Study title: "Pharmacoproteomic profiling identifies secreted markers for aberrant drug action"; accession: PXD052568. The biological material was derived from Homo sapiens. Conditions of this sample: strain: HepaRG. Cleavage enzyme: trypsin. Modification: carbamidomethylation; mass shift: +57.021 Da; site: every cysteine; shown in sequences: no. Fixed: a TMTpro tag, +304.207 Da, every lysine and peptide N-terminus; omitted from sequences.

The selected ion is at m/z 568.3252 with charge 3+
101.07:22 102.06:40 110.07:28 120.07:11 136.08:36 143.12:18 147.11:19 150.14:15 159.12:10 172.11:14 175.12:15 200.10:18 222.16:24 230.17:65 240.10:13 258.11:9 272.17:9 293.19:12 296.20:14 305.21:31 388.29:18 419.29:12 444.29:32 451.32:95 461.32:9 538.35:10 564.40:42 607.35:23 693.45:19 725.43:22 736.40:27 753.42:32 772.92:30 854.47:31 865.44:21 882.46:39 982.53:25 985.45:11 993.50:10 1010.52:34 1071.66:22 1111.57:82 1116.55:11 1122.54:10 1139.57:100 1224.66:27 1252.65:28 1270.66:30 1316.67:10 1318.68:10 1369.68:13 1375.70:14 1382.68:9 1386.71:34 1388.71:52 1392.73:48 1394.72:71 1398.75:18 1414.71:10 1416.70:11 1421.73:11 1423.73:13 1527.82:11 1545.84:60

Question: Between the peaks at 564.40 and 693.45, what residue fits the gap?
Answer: The residue mass of glutamate (E) is 129.04, which matches the gap of 129.05.

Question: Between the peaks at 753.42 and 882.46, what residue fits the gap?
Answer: The separation is 129.04, consistent with glutamate (E) at residue mass 129.04.

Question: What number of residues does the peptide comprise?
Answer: The peptide is 8 residues long.

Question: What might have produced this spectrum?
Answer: RYEEQELK (99%)

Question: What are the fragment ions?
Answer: b6 = 1139.57, y1 = 451.32, a6 = 1111.57, y2 = 564.40, imm. E = 102.06, b4 = 882.46, imm. Y = 136.08, b5 = 1010.52, b3 = 753.42, a4 = 854.47, tag ion = 305.21, b7 = 1252.65, a7 = 1224.66, b3-NH3 = 736.40, a5 = 982.53, b2-NH3 = 607.35, imm. Q = 101.07, a3 = 725.43, b4-NH3 = 865.44, y3 = 693.45, b6-NH3 = 1122.54, b5-NH3 = 993.50, b1 = 461.32

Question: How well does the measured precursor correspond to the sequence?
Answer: The error is -0.5 ppm relative to the theoretical m/z of 568.3255.

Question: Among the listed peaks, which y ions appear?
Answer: y1, y2 and y3.